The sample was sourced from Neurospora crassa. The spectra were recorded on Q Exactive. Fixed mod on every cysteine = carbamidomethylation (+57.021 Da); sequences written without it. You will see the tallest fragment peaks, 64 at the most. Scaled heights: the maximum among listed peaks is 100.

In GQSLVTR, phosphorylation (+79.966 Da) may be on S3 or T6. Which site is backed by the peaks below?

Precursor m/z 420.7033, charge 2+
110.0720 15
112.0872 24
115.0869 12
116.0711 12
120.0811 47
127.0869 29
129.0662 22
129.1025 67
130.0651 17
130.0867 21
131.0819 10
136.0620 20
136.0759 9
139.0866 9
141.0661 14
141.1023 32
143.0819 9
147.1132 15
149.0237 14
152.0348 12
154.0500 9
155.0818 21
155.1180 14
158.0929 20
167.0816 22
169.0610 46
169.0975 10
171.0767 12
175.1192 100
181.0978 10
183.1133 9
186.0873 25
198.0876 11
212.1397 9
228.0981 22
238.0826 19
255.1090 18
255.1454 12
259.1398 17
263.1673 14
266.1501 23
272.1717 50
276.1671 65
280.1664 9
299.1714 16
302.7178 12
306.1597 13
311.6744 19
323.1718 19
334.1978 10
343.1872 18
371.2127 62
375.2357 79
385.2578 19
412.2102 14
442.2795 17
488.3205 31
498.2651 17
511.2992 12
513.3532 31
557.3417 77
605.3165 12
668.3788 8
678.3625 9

What is seen for y2 at 276.1671, y3 at 375.2357 and y4 at 488.3205 fits S3 and does not fit T6. The modified residue is S3: GQS(+79.97)LVTR.

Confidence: confident, 99%
Annotated peaks:
- 175.1192: y1
- 375.2357: y3
- 557.3417: y5-H3PO4
- 276.1671: y2
- 169.0610: b2-NH3
- 488.3205: y4
- 186.0873: b2
- 112.0872: imm. R-NH3
- 158.0929: a2
- 255.1090: b3-H3PO4
- 259.1398: y2-NH3